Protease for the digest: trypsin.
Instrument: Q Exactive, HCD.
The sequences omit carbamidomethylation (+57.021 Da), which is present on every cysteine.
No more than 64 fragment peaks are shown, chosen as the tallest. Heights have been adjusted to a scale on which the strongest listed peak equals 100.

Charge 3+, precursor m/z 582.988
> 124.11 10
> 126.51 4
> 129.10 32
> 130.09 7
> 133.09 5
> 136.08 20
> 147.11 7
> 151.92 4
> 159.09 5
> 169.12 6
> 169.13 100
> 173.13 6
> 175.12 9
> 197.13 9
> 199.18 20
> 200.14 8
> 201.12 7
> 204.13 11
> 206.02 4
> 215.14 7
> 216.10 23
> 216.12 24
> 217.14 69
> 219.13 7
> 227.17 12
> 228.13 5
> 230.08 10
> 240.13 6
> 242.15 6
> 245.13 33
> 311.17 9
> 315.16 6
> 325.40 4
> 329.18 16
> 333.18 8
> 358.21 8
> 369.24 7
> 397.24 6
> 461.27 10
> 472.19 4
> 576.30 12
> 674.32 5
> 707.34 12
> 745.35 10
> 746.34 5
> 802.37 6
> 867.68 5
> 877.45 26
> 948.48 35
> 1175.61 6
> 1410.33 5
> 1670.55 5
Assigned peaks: 147.11 -> y1 +K, 204.13 -> y2 +G, 333.18 -> y3 +E, 461.27 -> y4 +K, 576.30 -> y5 +D, 707.34 -> y6 +M, 877.45 -> y8 +GL, 948.48 -> y9 +A, 1175.61 -> y11 +NI, 245.13 -> b2 +LM, 358.21 -> b3 +L, 129.10 -> y1-H2O, 130.09 -> y1-NH3, 315.16 -> y3-H2O, 217.14 -> a2, 242.15 -> IAG internal, 311.17 -> LTN-H2O internal, 329.18 -> LTN internal
Likeliest peptide: LMLLTNIAGLMDKEGK (very strong, 99%)
Modified residues: none